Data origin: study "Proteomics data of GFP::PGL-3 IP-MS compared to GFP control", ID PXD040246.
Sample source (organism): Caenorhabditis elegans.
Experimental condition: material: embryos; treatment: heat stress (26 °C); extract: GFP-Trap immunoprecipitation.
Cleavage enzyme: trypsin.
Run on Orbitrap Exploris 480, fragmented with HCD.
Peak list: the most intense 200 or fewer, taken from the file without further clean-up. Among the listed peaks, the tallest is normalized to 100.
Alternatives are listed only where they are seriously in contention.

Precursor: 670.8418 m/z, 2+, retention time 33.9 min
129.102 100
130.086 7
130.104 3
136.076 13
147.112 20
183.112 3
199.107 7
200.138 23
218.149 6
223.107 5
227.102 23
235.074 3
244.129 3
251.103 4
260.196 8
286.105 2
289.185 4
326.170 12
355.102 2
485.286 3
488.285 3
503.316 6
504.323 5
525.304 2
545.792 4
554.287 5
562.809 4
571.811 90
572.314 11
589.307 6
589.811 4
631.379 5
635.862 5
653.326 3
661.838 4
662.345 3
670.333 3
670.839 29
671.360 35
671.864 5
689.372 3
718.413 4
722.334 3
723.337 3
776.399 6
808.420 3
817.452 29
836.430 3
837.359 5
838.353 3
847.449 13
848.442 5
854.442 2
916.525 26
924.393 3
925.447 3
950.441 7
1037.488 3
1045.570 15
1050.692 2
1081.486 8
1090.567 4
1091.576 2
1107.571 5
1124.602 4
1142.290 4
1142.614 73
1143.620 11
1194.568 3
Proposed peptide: YSDKEVDLMIK
Probability: 99%
Mods: none; Elemental formula: C59H97N13O20S; Error: -0.2 ppm; Matched intensity: 36%; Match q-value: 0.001; Species: Caenorhabditis elegans; Observed mass: 1339.669 Da
Peak assignments: 129.102 y1-H2O; 130.086 y1-NH3; 130.104 y1-H2O iso1; 136.076 imm Y; 147.112 y1; 223.107 a2; 251.103 b2; 260.196 y2; 488.285 y8++; 545.792 y9++; 589.307 y10++; 589.811 y10++ iso1; 661.838 p-H2O++; 662.345 p-H2O++ iso1; 670.839 p++; 718.413 y6; 722.334 b6; 723.337 b6 iso1; 837.359 b7; 847.449 y7; 950.441 b8; 1081.486 b9; 1090.567 y9; 1091.576 y9 iso1; 1194.568 b10